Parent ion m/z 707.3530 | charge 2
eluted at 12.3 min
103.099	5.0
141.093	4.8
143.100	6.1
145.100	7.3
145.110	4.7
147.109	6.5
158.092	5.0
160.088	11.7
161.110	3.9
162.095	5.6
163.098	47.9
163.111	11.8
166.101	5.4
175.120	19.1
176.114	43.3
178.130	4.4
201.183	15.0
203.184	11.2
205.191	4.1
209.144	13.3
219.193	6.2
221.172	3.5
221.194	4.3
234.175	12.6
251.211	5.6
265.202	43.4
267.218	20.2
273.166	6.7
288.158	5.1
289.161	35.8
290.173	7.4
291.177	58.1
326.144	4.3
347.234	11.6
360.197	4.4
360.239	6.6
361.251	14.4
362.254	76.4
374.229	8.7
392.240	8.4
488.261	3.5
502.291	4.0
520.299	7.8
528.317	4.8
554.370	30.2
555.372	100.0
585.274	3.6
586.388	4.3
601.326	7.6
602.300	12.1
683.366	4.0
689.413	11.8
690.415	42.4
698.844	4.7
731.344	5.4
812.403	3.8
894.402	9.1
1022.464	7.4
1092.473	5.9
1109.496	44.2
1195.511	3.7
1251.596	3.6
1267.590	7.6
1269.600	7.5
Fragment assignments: 175.12 (y1); 360.20 (y3); 488.26 (y4); 602.30 (y5); 731.34 (y6); 894.40 (y7); 1022.46 (y8); 392.24 (b1); 520.30 (b2); 683.37 (b3); 812.40 (b4); 158.09 (y1-NH3); 585.27 (y5-NH3); 502.29 (b2-H2O); 698.84 (prec-NH3 2+)
Leading candidate: [+304.2054]-SQYENQGQR [fairly confident]
Molecular formula: C51[13C]7H92N19[15N]O21; Error: -2.6 ppm; Intensity explained: 11%; Bond coverage: 7 of 8; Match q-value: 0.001; From protein: DUF2252 domain-containing protein (MAE_02200, B0JM25); Residues whose order the peaks leave open: G7-Q8

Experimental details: In terms of species, the sample is from Microcystis aeruginosa. Sample conditions: strain: FACHB-905; material: cells; medium: BG-11 with varied phosphorus; time: 7 days; mixed conditions: phosphorus 5.4 mg/L (2 replicates), 0.054 mg/L (3 replicates), 0 mg/L (3 replicates); fraction: SCX fraction 7. Proteins were proteolysed with trypsin. For these measurements the instrument was Q Exactive HF and fragmentation was done by HCD.